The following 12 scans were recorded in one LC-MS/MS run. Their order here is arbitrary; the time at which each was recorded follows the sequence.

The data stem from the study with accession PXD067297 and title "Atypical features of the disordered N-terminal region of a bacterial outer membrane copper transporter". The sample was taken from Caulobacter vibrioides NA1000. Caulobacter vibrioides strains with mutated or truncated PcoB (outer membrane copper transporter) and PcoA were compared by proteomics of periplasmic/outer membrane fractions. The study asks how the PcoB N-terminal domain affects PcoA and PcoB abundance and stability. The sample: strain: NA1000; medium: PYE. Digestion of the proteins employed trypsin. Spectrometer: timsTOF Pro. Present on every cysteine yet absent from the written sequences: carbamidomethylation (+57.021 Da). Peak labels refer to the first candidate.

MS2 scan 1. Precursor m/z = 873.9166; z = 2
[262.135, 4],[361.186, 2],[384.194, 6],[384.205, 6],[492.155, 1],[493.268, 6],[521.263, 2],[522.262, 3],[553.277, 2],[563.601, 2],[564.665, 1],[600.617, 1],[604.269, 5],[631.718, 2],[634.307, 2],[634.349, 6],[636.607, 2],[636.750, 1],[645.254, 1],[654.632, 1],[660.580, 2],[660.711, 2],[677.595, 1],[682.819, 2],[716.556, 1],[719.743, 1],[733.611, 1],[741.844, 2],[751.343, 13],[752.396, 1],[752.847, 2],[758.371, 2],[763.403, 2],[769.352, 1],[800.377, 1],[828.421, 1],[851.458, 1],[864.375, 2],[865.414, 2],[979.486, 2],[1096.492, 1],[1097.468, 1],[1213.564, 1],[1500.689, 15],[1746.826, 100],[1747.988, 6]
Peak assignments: {"262.135": "y2", "384.205": "b3", "493.268": "a4", "521.263": "b4", "604.269": "y5-H2O", "634.349": "b5", "741.844": "y12-H2O++", "751.343": "y6-H2O", "769.352": "y6", "800.377": "y13++", "865.414": "precursor-NH3++", "1500.689": "y12", "1746.826": "precursor"}
Top hit: FVHHLQDTFSCLDK
Confidence in the match: 0.99
Eluted at 27.5 min

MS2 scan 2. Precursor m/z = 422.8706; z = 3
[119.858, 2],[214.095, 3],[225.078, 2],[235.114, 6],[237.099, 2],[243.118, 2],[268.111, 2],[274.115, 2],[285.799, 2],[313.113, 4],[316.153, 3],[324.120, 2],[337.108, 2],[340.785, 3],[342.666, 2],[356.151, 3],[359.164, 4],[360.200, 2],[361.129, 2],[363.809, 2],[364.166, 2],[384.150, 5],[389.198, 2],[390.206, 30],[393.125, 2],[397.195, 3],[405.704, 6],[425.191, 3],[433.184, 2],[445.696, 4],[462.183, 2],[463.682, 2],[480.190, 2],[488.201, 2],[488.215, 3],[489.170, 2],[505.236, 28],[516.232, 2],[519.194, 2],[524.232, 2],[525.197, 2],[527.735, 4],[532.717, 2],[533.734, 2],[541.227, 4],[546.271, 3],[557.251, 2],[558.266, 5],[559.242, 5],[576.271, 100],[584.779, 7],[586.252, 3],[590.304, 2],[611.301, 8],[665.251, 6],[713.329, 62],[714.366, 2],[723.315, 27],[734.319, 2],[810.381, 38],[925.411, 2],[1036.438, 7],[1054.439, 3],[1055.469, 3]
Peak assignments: {"390.206": "y4", "488.215": "y5-NH3", "505.236": "y5", "527.735": "y10++", "558.266": "y6-H2O", "559.242": "y6-NH3", "576.271": "y6", "713.329": "y7", "810.381": "y8", "925.411": "y9", "1036.438": "y10-H2O", "1054.439": "y10"}
Top hit: VIEDPHADGSAR
Confidence in the match: 0.99
Eluted at 14.7 min

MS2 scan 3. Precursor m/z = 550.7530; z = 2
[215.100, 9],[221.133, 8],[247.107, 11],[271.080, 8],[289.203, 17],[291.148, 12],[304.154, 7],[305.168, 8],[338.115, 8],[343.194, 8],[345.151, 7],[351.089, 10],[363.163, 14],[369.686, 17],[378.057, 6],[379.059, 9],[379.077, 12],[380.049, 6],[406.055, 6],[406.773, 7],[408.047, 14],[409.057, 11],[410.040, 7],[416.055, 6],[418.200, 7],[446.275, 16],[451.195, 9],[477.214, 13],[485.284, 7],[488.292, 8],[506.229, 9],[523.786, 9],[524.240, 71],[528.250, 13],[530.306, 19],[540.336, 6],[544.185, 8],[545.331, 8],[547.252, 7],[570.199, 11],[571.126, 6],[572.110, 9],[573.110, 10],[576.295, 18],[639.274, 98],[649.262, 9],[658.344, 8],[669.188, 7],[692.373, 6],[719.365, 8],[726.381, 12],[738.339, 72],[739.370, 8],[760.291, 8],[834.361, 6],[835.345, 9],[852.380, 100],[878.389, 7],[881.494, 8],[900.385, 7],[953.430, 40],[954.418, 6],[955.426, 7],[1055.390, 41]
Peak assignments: {"215.100": "VD internal", "304.154": "y2", "345.151": "b3-H2O", "363.163": "b3", "477.214": "y8++", "506.229": "y4-H2O", "524.240": "y4", "639.274": "y5", "738.339": "y6", "834.361": "y7-H2O", "835.345": "y7-NH3", "852.380": "y7", "953.430": "y8"}
Top hit: FTNVDGYER
Confidence in the match: 0.99
Eluted at 20.6 min

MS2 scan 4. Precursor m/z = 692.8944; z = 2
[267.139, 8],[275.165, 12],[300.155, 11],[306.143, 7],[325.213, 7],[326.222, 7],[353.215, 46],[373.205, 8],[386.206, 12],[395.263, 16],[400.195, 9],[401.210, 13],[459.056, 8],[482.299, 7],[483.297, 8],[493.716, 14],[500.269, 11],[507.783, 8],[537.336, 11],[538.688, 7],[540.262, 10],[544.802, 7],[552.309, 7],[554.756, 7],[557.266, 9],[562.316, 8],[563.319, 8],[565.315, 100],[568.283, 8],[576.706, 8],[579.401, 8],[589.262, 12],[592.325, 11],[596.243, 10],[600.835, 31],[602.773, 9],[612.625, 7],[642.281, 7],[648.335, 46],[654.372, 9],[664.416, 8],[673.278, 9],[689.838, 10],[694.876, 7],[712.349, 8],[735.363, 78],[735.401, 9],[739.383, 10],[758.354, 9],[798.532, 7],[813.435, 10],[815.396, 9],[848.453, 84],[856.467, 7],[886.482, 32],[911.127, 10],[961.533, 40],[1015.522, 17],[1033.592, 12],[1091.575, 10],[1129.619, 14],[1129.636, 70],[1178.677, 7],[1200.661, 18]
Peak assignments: {"353.215": "b4", "386.206": "y3-H2O", "395.263": "PAIL internal", "482.299": "PAILS internal", "507.783": "y9-H2O++", "537.336": "b6", "565.315": "y10++", "592.325": "y11-NH3++", "600.835": "y11++", "648.335": "y5", "735.363": "y6", "848.453": "y7", "961.533": "y8", "1129.619": "y10", "1200.661": "y11"}
Top hit: ALAPAILSPFEQK
Confidence in the match: 0.99
Eluted at 48.6 min

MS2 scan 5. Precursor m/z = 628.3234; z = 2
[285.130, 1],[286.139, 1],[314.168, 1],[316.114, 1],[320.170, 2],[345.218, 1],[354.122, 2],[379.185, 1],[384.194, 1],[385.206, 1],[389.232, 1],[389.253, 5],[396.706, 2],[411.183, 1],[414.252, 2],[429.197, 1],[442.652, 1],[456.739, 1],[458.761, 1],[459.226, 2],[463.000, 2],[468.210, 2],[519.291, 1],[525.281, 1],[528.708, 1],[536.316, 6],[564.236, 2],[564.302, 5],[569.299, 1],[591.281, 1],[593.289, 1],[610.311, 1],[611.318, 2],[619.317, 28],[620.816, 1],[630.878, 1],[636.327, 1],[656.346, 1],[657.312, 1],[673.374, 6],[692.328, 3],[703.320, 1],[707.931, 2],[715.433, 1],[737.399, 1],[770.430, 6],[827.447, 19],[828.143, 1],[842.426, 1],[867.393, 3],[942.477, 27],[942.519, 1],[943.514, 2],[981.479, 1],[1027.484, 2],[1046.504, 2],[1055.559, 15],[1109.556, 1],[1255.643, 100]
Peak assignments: {"286.139": "LDG internal", "314.168": "b3", "389.253": "y3", "411.183": "b4-H2O", "429.197": "b4", "468.210": "b5-H2O", "519.291": "y4-NH3", "536.316": "y4", "619.317": "precursor-H2O++", "656.346": "y5-NH3", "673.374": "y5", "770.430": "y6", "827.447": "y7", "867.393": "b8", "942.477": "y8", "1055.559": "y9", "1109.556": "y10-NH3", "1255.643": "precursor"}
Top hit: EALDGPHFITR
Confidence in the match: 0.99
Eluted at 26.9 min

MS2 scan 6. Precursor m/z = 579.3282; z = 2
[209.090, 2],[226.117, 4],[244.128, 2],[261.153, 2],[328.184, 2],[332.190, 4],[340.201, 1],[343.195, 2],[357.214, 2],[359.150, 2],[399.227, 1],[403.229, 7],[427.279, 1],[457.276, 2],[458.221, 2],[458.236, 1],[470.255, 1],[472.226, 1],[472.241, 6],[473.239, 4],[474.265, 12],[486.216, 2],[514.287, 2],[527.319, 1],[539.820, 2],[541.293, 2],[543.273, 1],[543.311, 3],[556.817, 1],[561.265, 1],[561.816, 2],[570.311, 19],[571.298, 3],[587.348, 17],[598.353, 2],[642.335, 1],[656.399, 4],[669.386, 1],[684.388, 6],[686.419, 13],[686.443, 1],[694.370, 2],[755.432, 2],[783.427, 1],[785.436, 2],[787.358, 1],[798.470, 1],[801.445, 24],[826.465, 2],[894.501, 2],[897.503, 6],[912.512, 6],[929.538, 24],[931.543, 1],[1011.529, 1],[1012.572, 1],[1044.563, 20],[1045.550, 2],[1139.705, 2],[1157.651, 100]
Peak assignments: {"244.128": "y2-NH3", "261.153": "y2", "328.184": "DVI internal", "332.190": "y3", "343.195": "KDV internal", "357.214": "b3", "403.229": "y4", "458.221": "DKDV internal", "472.241": "b4", "474.265": "y5", "543.311": "a5", "571.298": "b5", "587.348": "y6", "656.399": "a6", "669.386": "y7-NH3", "684.388": "b6", "686.419": "y7", "755.432": "b7", "783.427": "y8-H2O", "798.470": "a8", "801.445": "y8", "826.465": "b8", "897.503": "b9", "912.512": "y9-NH3", "929.538": "y9", "1011.529": "b10", "1044.563": "y10", "1157.651": "precursor"}
Top hit: LDKDVIAAANK
Confidence in the match: 0.99
Eluted at 19.9 min

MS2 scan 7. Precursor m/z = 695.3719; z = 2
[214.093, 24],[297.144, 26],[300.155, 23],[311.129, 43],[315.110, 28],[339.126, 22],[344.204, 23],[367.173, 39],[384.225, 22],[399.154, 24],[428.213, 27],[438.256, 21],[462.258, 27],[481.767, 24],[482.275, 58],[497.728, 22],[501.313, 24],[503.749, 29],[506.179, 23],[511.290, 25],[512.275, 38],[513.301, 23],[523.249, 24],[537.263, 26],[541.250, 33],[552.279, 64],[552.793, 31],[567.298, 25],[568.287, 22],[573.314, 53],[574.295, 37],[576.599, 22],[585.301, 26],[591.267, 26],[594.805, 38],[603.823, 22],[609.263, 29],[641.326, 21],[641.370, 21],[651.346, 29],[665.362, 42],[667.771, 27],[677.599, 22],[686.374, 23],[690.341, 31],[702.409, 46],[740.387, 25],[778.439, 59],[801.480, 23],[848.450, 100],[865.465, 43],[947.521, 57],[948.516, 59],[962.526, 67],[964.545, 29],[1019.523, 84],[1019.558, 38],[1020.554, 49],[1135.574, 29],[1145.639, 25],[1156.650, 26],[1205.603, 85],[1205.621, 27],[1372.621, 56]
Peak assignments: {"300.155": "IAD internal", "428.213": "b5", "481.767": "y8++", "552.279": "y4", "594.805": "y11-NH3++", "651.346": "y12-NH3++", "665.362": "y5", "686.374": "precursor-H2O++", "778.439": "y6", "848.450": "y7-NH3", "865.465": "y7", "962.526": "y8", "1019.558": "y9", "1205.621": "y11"}
Top hit: AIADGPSILDYVR
Confidence in the match: 0.99
Eluted at 46.3 min

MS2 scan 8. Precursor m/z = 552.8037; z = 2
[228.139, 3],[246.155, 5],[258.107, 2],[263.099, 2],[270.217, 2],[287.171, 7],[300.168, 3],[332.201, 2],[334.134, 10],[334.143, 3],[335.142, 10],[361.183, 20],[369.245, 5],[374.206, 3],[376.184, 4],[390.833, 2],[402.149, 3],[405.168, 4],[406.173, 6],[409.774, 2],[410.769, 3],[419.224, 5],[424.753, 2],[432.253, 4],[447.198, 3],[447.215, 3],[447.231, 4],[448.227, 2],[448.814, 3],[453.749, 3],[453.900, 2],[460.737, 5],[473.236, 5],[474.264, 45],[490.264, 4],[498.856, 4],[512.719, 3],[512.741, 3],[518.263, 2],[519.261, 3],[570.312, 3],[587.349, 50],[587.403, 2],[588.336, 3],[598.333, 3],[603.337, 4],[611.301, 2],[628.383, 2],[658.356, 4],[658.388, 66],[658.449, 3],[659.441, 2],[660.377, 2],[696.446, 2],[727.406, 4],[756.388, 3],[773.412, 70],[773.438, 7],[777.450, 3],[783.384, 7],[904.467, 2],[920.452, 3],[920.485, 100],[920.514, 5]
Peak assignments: {"246.155": "y2", "332.201": "b3", "361.183": "y3", "376.184": "IFD internal", "447.231": "b4", "460.737": "y8++", "474.264": "y4", "490.264": "a5", "518.263": "b5", "587.349": "y5", "658.388": "y6", "756.388": "y7-NH3", "773.412": "y7", "920.485": "y8"}
Top hit: AIFDALIDAR
Confidence in the match: 0.99
Eluted at 47.0 min

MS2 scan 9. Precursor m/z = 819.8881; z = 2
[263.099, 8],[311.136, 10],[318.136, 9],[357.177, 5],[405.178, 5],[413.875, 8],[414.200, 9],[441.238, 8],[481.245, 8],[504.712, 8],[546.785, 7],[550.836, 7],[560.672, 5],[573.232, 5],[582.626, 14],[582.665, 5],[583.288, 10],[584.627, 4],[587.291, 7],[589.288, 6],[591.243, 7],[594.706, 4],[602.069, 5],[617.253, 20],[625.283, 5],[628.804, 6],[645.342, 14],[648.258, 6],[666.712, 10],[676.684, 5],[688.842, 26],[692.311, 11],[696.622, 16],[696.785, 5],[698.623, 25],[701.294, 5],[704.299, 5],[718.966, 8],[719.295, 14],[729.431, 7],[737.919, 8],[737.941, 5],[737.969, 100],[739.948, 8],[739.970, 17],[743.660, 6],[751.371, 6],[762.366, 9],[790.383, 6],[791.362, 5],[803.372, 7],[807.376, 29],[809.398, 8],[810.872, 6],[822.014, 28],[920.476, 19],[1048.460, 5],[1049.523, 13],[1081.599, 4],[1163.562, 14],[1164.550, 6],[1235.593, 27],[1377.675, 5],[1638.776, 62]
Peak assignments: {"263.099": "b2", "357.177": "DGAL internal", "405.178": "b4", "481.245": "LGYF internal", "573.232": "b6-H2O", "591.243": "b6", "648.258": "b7", "688.842": "y13++", "701.294": "b8-H2O", "719.295": "b8", "762.366": "y14++", "807.376": "y6", "810.872": "precursor-H2O++", "920.476": "y7", "1163.562": "y10"}
Top hit: DFAAADGALGYFQHR
Confidence in the match: 0.99
Eluted at 40.0 min

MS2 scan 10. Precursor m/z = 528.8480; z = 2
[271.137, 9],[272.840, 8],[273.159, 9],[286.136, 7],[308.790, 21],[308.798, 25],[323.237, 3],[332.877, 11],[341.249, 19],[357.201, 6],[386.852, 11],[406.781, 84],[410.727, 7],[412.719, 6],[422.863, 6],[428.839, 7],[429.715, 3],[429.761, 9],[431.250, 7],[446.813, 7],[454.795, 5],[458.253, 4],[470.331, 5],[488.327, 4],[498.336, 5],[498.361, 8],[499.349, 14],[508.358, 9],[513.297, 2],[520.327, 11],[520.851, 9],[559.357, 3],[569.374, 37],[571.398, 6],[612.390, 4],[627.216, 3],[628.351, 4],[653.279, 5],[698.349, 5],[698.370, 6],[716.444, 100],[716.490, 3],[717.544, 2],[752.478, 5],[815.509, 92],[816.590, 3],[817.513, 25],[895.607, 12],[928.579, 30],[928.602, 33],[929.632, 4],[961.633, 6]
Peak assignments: {"323.237": "b3-H2O", "341.249": "b3", "488.327": "b4", "498.336": "y4", "520.327": "precursor-NH3++", "559.357": "b5", "569.374": "y5", "716.444": "y6", "752.478": "b7-NH3", "815.509": "y7", "928.602": "y8"}
Top hit: KLVFAPILR
Confidence in the match: 0.99
Eluted at 40.2 min

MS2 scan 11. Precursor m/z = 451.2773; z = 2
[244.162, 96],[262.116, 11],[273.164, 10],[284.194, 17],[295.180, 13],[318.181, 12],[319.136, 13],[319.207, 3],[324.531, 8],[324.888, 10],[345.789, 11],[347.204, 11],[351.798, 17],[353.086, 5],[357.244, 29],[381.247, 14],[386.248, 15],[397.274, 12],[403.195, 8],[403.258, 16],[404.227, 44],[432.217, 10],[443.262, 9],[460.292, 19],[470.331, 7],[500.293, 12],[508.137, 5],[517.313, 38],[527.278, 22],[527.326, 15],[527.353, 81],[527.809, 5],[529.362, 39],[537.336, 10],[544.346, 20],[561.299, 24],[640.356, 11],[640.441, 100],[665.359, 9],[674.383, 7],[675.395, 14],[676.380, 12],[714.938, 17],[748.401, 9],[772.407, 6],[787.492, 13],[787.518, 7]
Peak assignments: {"244.162": "y2", "262.116": "b3", "284.194": "LGL internal", "318.181": "GFL internal", "357.244": "y3", "381.247": "GLIP internal", "404.227": "a5", "432.217": "b5", "470.331": "y4", "527.353": "y5", "640.441": "y6", "787.518": "y7"}
Top hit: GGFLGLIPK
Confidence in the match: 0.99
Eluted at 47.5 min

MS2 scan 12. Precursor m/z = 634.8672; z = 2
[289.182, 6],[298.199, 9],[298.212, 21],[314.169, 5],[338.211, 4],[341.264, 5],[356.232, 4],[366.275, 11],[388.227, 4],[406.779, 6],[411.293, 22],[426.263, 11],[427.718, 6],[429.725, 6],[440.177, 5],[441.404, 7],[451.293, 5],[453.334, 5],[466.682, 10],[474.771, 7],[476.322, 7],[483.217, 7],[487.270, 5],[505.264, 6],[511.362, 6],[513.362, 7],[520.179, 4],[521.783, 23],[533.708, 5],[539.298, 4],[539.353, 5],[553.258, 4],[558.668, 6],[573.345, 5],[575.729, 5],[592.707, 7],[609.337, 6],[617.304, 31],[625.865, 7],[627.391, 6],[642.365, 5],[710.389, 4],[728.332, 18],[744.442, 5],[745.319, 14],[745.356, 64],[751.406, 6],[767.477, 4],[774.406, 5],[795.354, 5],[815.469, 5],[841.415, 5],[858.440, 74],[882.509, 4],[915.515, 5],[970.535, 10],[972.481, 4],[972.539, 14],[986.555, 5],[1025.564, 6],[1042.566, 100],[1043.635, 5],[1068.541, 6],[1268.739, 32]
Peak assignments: {"298.212": "b3", "388.227": "y3", "411.293": "b4", "429.725": "y7++", "521.783": "y9++", "617.304": "y5", "625.865": "precursor-H2O++", "728.332": "y6-NH3", "745.356": "y6", "841.415": "y7-NH3", "858.440": "y7", "1042.566": "y9"}
Top hit: LLAILQNDVNR
Confidence in the match: 0.99
Eluted at 38.2 min